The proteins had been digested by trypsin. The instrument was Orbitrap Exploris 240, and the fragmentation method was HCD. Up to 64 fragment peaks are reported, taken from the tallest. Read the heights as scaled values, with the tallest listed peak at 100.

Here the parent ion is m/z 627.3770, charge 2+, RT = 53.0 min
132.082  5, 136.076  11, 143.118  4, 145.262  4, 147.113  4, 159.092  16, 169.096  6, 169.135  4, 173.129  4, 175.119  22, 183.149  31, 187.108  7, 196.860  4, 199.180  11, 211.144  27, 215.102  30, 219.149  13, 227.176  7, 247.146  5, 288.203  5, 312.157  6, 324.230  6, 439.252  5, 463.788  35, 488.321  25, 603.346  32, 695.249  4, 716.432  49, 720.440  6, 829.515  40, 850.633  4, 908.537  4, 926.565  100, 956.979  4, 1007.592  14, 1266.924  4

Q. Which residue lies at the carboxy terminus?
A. Arginine, i.e. R.

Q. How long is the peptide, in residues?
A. It contains 11 residues.

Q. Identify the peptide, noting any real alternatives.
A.
  VDLPLIDSLIR [99%]

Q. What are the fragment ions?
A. y(1) 175.119; int. LP-CO 183.149; a(2) 187.108; int. LI-CO 199.180; int. LP 211.144; b(2) 215.102; int. LI 227.176; y(2) 288.203; int. LPL 324.230; int. DLPL 439.252; y(8)++ 463.788; y(4) 488.321; y(5) 603.346; y(6) 716.432; y(7) 829.515; y(8) 926.565

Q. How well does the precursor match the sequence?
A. The calculated m/z is 627.3768, so the error is +0.3 ppm.